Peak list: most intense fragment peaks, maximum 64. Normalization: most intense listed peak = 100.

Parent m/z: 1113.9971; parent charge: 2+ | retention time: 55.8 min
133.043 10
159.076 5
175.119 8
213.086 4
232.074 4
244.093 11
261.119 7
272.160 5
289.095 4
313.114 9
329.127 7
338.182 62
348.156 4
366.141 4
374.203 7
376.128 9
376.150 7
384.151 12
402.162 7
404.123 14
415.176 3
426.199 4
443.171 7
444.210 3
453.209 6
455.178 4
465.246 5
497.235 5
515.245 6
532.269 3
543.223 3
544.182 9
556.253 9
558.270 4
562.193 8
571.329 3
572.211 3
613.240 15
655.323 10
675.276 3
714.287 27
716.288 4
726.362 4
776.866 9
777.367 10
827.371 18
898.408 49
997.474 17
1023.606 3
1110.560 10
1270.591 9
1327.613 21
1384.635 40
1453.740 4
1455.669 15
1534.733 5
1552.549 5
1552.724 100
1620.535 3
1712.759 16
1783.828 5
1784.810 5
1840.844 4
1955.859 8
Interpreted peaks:
* 175.119 = y1
* 338.182 = y2
* 453.209 = y3
* 613.240 = y4
* 714.287 = y5
* 827.371 = y6
* 898.408 = y7
* 997.474 = y8
* 1110.560 = y9
* 1270.591 = y10
* 1327.613 = y11
* 1384.635 = y12
* 1455.669 = y13
* 1552.724 = y14
* 776.866 = y14++
* 1712.759 = y15
* 159.076 = b2
* 272.160 = b3
* 444.210 = b5
* 515.245 = b6
* 675.276 = b7
* 426.199 = b5-H2O
* 497.235 = b6-H2O
* 232.074 = internal AC(+57.02)
* 244.093 = internal N(+0.98)GA
* 289.095 = internal GAC(+57.02)
* 329.127 = internal AC(+57.02)P
* 404.123 = internal N(+0.98)GAC(+57.02)
* 443.171 = internal PAGGC(+57.02)
* 556.253 = internal PAGGC(+57.02)L
* 133.043 = immonium C(cam)
* 777.367 = y14++ isotope
Putative peptide: SAIN(+0.98)GAC(+57.02)PAGGC(+57.02)LVALTC(+57.02)DYR (confidence 0.99)
Chemical formula: C91H147N27O32S3 | Precursor error: -3.2 ppm | Intensity explained: 75% | Bonds covered: 18 of 20 | Taxon: Homo sapiens

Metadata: Biological source: Homo sapiens. The sample: clinical group: histologically normal; time: adult; material: monocytes; extract: basic reversed-phase peptide fractionation; method: basic reversed-phase fractionation, LTQ Orbitrap Elite; fraction: 12. Fragmentation mode: HCD.